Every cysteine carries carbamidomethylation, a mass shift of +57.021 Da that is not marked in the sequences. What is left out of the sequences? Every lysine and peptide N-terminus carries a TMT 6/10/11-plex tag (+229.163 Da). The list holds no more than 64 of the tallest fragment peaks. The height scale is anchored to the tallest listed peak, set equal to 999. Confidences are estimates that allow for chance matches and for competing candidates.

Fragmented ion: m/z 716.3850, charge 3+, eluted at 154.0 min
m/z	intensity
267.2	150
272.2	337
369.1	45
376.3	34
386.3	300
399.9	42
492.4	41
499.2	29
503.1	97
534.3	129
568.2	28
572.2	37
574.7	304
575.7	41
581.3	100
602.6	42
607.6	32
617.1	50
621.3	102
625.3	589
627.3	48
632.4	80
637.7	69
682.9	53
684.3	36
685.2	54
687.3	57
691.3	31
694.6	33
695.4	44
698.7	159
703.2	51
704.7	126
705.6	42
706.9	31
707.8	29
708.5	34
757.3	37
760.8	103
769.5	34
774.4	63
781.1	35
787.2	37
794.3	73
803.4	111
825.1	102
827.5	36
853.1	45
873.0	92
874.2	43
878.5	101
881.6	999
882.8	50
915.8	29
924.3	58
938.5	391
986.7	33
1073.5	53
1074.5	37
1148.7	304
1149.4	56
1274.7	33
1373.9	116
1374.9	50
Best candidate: FDVLVDNELVM[Oxidation]QLNPR
Estimated confidence: 0.99
Modifications: oxidation on M11
Elemental formula: C92[13C]4H156N23[15N]O29S
Precursor error: +1.7 ppm
Bond coverage: 10 of 15
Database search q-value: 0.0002
Organism: Paratrimastix pyriformis
Fragment assignments: y(2) (272.2); y(3) (386.3); b(2) (492.4); y(4) (499.2); b(8)(2+) (581.3); y(5) (627.3); b(4) (704.7); b(4)+i (705.6); b(11)(2+) (760.8); y(6) (774.4); b(5) (803.4); b(12)(2+) (825.1); b(13)(2+) (881.6); b(14)(2+) (938.5); y(8) (986.7); b(9) (1274.7); b(10) (1373.9); b(10)+i (1374.9)

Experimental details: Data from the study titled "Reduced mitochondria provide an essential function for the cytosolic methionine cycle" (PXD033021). The sample analysed here came from Paratrimastix pyriformis. Protease used: trypsin. Recorded with CID fragmentation (instrument: Orbitrap Fusion). The fragment scans are low resolution (about ±0.5 m/z).